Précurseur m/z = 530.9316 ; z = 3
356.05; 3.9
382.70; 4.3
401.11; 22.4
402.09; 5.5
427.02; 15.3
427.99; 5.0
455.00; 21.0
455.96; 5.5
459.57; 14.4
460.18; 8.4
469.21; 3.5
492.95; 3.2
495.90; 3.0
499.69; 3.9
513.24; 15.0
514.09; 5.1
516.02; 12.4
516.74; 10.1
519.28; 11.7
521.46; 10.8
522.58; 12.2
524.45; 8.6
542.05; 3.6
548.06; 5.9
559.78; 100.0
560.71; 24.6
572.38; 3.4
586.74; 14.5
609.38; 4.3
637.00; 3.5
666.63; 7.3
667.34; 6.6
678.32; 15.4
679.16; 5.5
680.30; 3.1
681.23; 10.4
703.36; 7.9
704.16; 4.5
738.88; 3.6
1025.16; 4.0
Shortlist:
1) EEDVSLGANKFPER	fairly high, 90%
Modifications: none; Neutral mass: 1589.773 Da
Ion assignments: b3-H2O at 356.05; y3 at 401.11; y3 M+1 at 402.09; b4-H2O at 455.00; b4-H2O M+1 at 455.96; y8^2 at 459.57; b10-H2O^2 at 513.24; y9^2 at 516.02; b10^2 at 522.58; b5-H2O at 542.05; y4 at 548.06; y10^2 at 559.78; b11-H2O^2 at 586.74; y11^2 at 609.38; y12^2 at 666.63

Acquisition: Digestion enzyme: trypsin. Fragmentation | CID. Fragment m/z values are accurate only to about 0.5.